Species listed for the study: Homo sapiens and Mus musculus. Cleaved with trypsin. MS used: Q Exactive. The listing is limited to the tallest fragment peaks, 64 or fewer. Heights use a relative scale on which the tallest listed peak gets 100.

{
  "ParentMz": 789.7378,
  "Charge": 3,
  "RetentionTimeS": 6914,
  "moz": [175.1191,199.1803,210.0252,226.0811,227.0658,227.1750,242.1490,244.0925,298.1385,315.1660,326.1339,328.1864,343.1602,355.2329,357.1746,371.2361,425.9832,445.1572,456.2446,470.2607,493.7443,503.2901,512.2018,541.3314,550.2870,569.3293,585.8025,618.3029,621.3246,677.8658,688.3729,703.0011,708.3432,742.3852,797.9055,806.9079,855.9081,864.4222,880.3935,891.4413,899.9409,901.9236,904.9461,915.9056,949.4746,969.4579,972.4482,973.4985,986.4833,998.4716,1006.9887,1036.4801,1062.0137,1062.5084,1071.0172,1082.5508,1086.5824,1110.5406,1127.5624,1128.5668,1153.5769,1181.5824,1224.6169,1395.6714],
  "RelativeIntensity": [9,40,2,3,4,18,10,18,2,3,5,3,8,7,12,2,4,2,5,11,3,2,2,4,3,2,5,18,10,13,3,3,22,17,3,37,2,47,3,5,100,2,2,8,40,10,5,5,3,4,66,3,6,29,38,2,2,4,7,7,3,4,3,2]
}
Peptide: ILQDVADEEIAALPRDSC(cam)PVR
Probability correct: 99%
Chemical formula: C100H167N29O35S | Calculated mass: 2366.1900 Da | Mass error: +0.7 ppm | Intensity explained: 84% | Bonds covered: 16 of 20 | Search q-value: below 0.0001 | From protein: Small ribosomal subunit protein uS14m (MRPS14, O60783) | Residues: 66-86 | Taxon: Homo sapiens | Measured neutral mass: 2366.192 Da
Fragment ions: 899.9409 (y(16)^2+); 1006.9887 (y(18)^2+); 864.4222 (y(15)^2+); 949.4746 (y(17)^2+); 199.1803 (a(2)); 1071.0172 (y(19)^2+); 806.9079 (y(14)^2+); 1062.5084 (y(19)-NH3^2+); 244.0925 (QD internal); 618.3029 (y(5)); 227.1750 (b(2)); 742.3852 (y(13)^2+); 677.8658 (y(12)^2+); 357.1746 (LQD internal); 470.2607 (b(4)); 621.3246 (y(11)^2+); 969.4579 (y(8)-NH3); 242.1490 (LQ internal); 175.1191 (y(1)); 343.1602 (QDV internal); 355.2329 (b(3)); 1127.5624 (y(20)^2+); 1062.0137 (y(19)-H2O^2+); 456.2446 (LQDV internal); 585.8025 (y(10)^2+); 541.3314 (a(5)); 998.4716 (y(18)-NH3^2+); 550.2870 (y(9)^2+); 493.7443 (y(8)^2+); 1224.6169 (y(11)-NH3); 1153.5769 (y(10)-NH3); 797.9055 (y(14)-H2O^2+); 986.4833 (y(8)); 371.2361 (y(3)); 569.3293 (b(5)); 855.9081 (y(15)-NH3^2+); 445.1572 (ADEE internal)